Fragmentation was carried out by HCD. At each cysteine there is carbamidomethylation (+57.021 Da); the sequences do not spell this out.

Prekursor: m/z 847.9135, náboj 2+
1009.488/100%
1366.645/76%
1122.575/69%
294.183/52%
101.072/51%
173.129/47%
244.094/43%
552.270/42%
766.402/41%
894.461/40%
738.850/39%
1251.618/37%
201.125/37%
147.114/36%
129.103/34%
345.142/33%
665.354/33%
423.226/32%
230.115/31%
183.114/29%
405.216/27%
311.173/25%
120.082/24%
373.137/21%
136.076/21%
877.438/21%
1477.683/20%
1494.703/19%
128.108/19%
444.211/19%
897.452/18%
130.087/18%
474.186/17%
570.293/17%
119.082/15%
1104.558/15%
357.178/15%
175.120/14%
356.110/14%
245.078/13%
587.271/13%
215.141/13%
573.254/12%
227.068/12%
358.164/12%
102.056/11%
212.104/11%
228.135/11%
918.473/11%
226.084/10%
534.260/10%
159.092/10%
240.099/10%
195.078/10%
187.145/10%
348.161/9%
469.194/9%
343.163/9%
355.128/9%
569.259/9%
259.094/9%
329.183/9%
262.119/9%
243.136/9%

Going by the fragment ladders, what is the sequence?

The precursor at m/z 847.9135, charge 2+, has a neutral mass of 1693.812 Da.

y series, reading in from the C-terminus, initial value water plus a proton (19.018):
y1 147.114: +128.096 = K
y2 294.183: +147.069 = F
y3 423.226: +129.043 = E
y4 552.270: +129.044 = E
y5 665.354: +113.084 = L/I
y6 766.402: +101.048 = T
y7 894.461: +128.059 = Q
y8 1009.488: +115.027 = D
y9 1122.575: +113.087 = L/I
y10 1251.618: +129.043 = E
y11 1366.645: +115.027 = D
y12 1494.703: +128.058 = Q
Difference between MH+ and the last y ion: 200.12 = maybe L/I + S, or T + V; order not shown

From a start of one proton (1.007), the b ions read from the N-terminal end:
b2 201.125: +200.118 = maybe L/I + S, or T + V; order not shown
b3 329.183: +128.058 = Q
b4 444.211: +115.028 = D
b5 573.254: +129.043 = E

That gives [200.118 Da]QDELDQTLEEFK; these steps do not settle the rest. Any L could be I.

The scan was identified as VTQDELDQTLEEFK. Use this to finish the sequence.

The gap of 200.118 is VT, calculated 200.116.
The whole peptide comes to 1693.805 Da, against 1693.812 measured.

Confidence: 0.99
Identified fragments:
147.114: y1
294.183: y2
423.226: y3
552.270: y4
665.354: y5
766.402: y6
894.461: y7
1009.488: y8
1122.575: y9
1251.618: y10
1366.645: y11
1494.703: y12
201.125: b2
329.183: b3
444.211: b4
573.254: b5
129.103: y1-H2O
130.087: y1-NH3
405.216: y3-H2O
534.260: y4-H2O
877.438: y7-NH3
1104.558: y9-H2O
1477.683: y12-NH3
738.850: y12-H2O 2+
183.114: b2-H2O
311.173: b3-H2O
173.129: a2
187.145: int(TL-CO)
212.104: int(TQ-H2O)
215.141: int(TL)
227.068: int(DE-H2O)
230.115: int(TQ)
243.136: int(EL)
244.094: int(QD)
245.078: int(DE)
259.094: int(EE)
345.142: int(TQD)
355.128: int(QDE-H2O)
357.178: int(LDQ)
358.164: int(DEL)
373.137: int(QDE)
474.186: int(TQDE)
101.072: imm. Q
102.056: imm. E
120.082: imm. F